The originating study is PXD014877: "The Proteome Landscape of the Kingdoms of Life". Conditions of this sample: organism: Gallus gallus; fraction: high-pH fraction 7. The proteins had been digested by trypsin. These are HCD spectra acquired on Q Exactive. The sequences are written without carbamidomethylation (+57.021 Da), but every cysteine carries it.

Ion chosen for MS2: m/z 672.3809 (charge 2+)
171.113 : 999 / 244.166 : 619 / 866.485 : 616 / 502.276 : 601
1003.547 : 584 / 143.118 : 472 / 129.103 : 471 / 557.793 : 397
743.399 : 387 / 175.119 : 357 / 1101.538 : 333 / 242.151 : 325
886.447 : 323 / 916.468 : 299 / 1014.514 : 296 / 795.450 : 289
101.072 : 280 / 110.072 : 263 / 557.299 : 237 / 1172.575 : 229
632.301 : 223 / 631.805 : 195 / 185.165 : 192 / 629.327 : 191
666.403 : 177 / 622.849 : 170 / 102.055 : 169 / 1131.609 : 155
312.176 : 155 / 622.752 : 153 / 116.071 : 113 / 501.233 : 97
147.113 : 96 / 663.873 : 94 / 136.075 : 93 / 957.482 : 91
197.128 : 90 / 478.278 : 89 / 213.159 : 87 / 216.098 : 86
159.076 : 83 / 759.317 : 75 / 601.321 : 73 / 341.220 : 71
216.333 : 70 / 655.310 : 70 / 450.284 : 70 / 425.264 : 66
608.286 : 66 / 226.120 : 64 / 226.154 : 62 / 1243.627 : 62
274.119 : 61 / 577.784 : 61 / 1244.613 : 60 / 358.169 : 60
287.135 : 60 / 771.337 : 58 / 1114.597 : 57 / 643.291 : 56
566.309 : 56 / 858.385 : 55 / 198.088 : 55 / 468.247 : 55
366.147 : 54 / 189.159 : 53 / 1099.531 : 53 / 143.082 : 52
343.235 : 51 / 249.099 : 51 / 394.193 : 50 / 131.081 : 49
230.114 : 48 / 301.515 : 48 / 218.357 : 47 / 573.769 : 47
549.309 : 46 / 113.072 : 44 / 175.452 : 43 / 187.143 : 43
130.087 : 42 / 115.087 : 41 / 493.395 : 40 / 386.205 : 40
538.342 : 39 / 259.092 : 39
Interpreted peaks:
175.12 → y(1)
312.18 → y(2)
425.26 → y(3)
538.34 → y(4)
666.40 → y(5)
795.45 → y(6)
866.49 → y(7)
1003.55 → y(8)
502.28 → y(8)++
1131.61 → y(9)
566.31 → y(9)++
622.85 → y(10)++
213.16 → b(2)
341.22 → b(3)
478.28 → b(4)
549.31 → b(5)
1114.60 → y(9)-NH3
557.30 → y(9)-H2O++
557.79 → y(9)-NH3++
185.17 → a(2)
450.28 → a(4)
663.87 → p-NH3++
101.07 → imm Q
102.06 → imm E
110.07 → imm H
Peptide call: VLQHAEQLLHR
Reliability: 0.99
Modifications: none
Calculated mass: 1342.7470 Da
Precursor mass error: +0.2 ppm
Intensity explained: 39%
Source protein: Tyrosine-protein phosphatase non-receptor type 23 (PTPN23, A0A8V1ADX0)
Protein's organism: Gallus gallus
Observed mass: 1342.747 Da
Termini: one end was not made by the enzyme
Order not fixed by the main ion series: none